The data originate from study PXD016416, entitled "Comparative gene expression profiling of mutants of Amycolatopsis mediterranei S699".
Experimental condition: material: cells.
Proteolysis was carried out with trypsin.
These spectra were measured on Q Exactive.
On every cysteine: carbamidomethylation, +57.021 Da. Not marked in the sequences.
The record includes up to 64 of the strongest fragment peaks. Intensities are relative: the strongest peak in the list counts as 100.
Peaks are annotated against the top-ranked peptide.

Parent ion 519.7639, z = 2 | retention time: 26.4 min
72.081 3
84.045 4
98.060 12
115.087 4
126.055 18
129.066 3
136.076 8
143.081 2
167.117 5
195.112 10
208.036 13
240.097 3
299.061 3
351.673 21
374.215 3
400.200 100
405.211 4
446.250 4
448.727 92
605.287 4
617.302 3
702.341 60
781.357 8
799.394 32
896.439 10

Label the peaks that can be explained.
405.21 y3; 605.29 y5; 702.34 y6; 351.67 y6^2; 799.39 y7; 400.20 y7^2; 896.44 y8; 448.73 y8^2; 143.08 b2; 115.09 a2; 167.12 internal-PP-CO; 195.11 internal-PP; 84.05 immonium E-H2O

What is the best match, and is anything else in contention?
#1 AAPPPAETRE (confident)